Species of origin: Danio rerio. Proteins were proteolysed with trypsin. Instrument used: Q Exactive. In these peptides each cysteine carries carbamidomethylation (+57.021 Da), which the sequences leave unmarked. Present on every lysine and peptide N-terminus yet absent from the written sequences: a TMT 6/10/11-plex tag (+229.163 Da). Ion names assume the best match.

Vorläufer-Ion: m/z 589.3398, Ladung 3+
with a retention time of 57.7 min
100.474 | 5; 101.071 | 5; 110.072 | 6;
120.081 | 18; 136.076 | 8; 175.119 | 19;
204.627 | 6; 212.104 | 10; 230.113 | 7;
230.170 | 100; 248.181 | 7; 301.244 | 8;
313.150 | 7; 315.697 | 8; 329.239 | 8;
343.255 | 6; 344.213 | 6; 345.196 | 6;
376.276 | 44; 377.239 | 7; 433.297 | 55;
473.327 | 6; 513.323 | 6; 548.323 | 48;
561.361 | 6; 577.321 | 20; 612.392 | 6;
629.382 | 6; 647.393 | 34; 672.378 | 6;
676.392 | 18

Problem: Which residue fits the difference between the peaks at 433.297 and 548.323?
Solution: Difference 115.026, in line with aspartate (D) (residue mass 115.027).

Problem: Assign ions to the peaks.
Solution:
- y1, 376.276
- y2, 433.297
- y3, 548.323
- y4, 647.393
- b1, 329.239
- b3, 577.321
- b4, 676.392
- y4-H2O, 629.382
- b3-CH4SO, 513.323
- b4-CH4SO, 612.392
- a1, 301.244
- internal TQ-H2O, 212.104
- internal TQ, 230.113
- imm Q, 101.071
- tag ion, 230.170

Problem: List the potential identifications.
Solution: VM(+15.99)TVTQTLVDGK (99%)